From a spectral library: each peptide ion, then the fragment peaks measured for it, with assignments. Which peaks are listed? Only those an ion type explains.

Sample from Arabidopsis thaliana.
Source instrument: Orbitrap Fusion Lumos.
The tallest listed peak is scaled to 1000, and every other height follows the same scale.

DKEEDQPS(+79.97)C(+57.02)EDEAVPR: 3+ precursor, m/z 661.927
1) 175.119 = 176 <y1>
2) 226.119 = 340 <b2-H2O>
3) 227.067 = 61 <internal ED-H2O>
4) 244.093 = 97 <internal DQ>
5) 244.129 = 234 <b2>
6) 245.077 = 66 <internal ED>
7) 255.145 = 98 <y2-NH3>
8) 272.172 = 1000 <y2>
9) 355.162 = 143 <b3-H2O>
10) 371.240 = 353 <y3>
11) 373.136 = 79 <internal EDQ>
12) 373.174 = 134 <b3>
13) 442.278 = 595 <y4>
14) 484.202 = 144 <b4-H2O>
15) 502.177 = 64 <internal EEDQ>
16) 502.216 = 190 <b4>
17) 571.251 = 601 <y10-H3PO4^2>
18) 571.321 = 451 <y5>
19) 599.234 = 111 <b5-H2O>
20) 617.241 = 316 <b5>
21) 620.241 = 324 <y10^2>
22) 629.266 = 248 <precursor-H3PO4^3>
23) 629.602 = 315 <precursor-H3PO4^3 isotope>
24) 635.282 = 111 <y11-H3PO4^2>
25) 686.347 = 707 <y6>
26) 727.286 = 182 <b6-H2O>
27) 728.273 = 197 <b6-NH3>
28) 745.299 = 528 <b6>
29) 797.382 = 95 <y7-H2O>
30) 815.390 = 312 <y7>
31) 975.426 = 75 <y8>
32) 1044.444 = 120 <y9-H3PO4>
33) 1141.497 = 386 <y10-H3PO4>
Reliability: very high

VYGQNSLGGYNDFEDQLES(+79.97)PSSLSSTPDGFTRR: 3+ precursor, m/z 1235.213
1) 136.076 = 1000 <immonium Y>
2) 171.113 = 172 <internal LG>
3) 186.087 = 141 <internal GQ>
4) 201.123 = 124 <internal SL>
5) 235.144 = 436 <a2>
6) 240.135 = 136 <internal SLG-H2O>
7) 242.150 = 135 <internal QL>
8) 258.145 = 156 <internal SLG>
9) 263.139 = 220 <b2>
10) 318.683 = 161 <y5^2>
11) 320.161 = 106 <b3>
12) 349.151 = 118 <internal YGQ>
13) 424.723 = 257 <y7^2>
14) 448.219 = 101 <b4>
15) 636.359 = 275 <y5>
16) 754.380 = 503 <y14^2>
17) 853.413 = 136 <y16-H3PO4^2>
18) 1031.497 = 119 <y19-H3PO4^2>
19) 1169.541 = 172 <y21-H3PO4^2>
20) 1218.541 = 166 <y21^2>
21) 1333.074 = 102 <y23^2>
22) 1394.122 = 208 <y25-H3PO4^2>
23) 1422.641 = 682 <y26-H3PO4^2>
24) 1443.113 = 156 <y25^2>
25) 1463.120 = 156 <y26-NH3^2>
26) 1471.625 = 339 <y26^2>
27) 1472.132 = 737 <y26^2 isotope>
28) 1479.178 = 145 <y27-H3PO4^2>
29) 1528.181 = 103 <y27^2>
30) 1579.724 = 157 <y29-H3PO4^2>
Reliability: high